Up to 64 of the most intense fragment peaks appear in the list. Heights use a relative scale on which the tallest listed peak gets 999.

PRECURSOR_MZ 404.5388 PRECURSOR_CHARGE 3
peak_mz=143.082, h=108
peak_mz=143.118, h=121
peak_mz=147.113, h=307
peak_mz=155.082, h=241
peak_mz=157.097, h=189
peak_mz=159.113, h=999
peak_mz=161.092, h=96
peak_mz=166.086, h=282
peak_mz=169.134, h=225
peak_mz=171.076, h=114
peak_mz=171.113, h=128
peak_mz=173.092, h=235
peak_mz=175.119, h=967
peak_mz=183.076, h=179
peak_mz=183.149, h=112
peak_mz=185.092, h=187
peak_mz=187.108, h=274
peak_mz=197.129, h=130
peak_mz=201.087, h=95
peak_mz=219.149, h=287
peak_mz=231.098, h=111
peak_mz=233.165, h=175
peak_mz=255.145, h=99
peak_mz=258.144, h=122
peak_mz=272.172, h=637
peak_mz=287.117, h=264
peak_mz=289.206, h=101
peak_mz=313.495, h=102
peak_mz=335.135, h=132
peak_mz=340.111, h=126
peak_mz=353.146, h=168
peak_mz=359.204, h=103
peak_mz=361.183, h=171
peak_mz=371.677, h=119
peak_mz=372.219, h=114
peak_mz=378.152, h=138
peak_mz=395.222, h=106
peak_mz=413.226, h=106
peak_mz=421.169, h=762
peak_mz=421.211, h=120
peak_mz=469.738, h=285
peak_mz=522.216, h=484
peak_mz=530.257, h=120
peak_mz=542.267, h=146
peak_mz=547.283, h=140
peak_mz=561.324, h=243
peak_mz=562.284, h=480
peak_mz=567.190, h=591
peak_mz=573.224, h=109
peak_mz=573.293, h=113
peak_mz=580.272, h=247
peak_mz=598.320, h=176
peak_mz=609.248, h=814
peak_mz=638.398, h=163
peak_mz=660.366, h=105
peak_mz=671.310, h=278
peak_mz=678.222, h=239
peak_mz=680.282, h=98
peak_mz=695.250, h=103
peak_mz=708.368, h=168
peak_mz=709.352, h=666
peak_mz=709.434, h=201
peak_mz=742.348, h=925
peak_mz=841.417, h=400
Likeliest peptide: SVSPVAEEHTR 0.99
Modifications: none
Elemental formula: C50H82N16O19
Source protein: PHD and RING finger domain-containing protein 1 (Phrf1, A6H619)
Residues: 1043-1053
Measured neutral mass: 1210.595 Da
Ions assigned: 159.11 is a2 | 175.12 is y1 | 187.11 is b2 | 313.50 is y8^3 | 371.68 is y6^2 | 413.23 is y3 | 421.21 is y7^2 | 469.74 is y8^2 | 542.27 is y4 | 671.31 is y5 | 742.35 is y6 | 841.42 is y7

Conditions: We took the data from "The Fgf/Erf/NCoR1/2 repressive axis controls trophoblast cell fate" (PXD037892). This sample is of Mus musculus origin. The sample: strain: TSGFP trophoblast stem cell line; material: trophoblast stem cells; genotype: Tbl1x-3xFlag overexpression; treatment: PD0325901; dose: 3 µM; extract: anti-FLAG co-immunoprecipitation of nuclear extract, on-bead digest; method: Orbitrap Fusion Lumos. Peptides were generated by digestion with trypsin. Fragmentation | HCD.